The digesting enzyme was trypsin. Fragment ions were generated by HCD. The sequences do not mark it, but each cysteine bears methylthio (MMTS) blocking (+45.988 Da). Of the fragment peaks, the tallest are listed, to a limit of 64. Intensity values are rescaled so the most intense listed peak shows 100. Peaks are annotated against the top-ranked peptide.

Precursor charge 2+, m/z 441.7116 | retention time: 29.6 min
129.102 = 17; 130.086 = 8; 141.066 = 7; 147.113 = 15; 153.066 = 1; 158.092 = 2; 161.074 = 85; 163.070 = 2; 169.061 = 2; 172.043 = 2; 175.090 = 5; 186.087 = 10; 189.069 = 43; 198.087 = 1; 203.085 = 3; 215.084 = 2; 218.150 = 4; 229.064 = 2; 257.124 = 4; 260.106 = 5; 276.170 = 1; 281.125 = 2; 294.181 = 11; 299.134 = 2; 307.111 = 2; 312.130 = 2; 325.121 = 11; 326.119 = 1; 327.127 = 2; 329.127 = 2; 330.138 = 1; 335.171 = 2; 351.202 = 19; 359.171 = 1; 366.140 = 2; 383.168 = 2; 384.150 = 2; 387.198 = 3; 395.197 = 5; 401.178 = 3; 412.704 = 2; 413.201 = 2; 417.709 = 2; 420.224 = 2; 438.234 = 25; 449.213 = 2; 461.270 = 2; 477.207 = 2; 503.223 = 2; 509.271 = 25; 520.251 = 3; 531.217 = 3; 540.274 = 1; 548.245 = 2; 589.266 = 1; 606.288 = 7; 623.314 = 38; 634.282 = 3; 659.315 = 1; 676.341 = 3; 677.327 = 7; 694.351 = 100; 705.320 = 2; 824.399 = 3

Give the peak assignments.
{"y1-18": 129.10, "y1-17": 130.09, "y1": 147.11, "int. AN-28": 158.09, "a2": 161.07, "int. MA-28": 175.09, "int. AN": 186.09, "b2": 189.07, "int. MA": 203.09, "int. ANA": 257.12, "b3": 260.11, "y2-18": 276.17, "y2": 294.18, "int. NASG": 330.14, "y3": 351.20, "y8^2+": 413.20, "y4-18": 420.22, "y4": 438.23, "y5": 509.27, "y6-17": 606.29, "y6": 623.31, "y7-18": 676.34, "y7-17": 677.33, "y7": 694.35}

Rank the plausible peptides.
GMANASGFK
Est. probability: 99%

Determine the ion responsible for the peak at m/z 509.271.
The ion y5 accounts for m/z 509.271: the last 5 residues (ASGFK), charge 1+.